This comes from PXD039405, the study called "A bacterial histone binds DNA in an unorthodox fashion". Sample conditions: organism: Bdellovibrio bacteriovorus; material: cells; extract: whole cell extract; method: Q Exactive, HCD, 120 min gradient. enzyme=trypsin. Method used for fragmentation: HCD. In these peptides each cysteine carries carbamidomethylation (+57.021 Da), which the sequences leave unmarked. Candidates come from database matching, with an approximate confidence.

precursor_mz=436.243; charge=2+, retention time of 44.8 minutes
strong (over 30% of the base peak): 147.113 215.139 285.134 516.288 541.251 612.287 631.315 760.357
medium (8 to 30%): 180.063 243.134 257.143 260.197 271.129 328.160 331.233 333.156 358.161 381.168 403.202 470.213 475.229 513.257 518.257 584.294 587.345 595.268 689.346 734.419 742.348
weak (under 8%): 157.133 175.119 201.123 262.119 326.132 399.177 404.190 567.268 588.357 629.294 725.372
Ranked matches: {"HFNAAALK": "high"}
Mods: none; Formula: C40H62N12O10; Share of listed intensity explained: 50%; Backbone bonds with an ion: 7 of 7; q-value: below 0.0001; Neutral mass: 870.471 Da; Residues the ladder does not order: none
Peak labels:
147.113 y1
257.143 a2
260.197 y2
262.119 internal FN
271.129 b5++
285.134 b2
328.160 internal NAAA
331.233 y3
333.156 internal FNA
381.168 b3-H2O
399.177 b3
404.190 internal FNAA
470.213 b4
513.257 a5
541.251 b5
584.294 a6
587.345 y6
612.287 b6
725.372 b7
734.419 y7
Likely co-fragmented peptide: IEDLGNGR/2 at m/z 437.23, with y1 175.119, b2 243.134, b3 358.161, y4 403.202, y5 516.288, y6 631.315, y7 760.357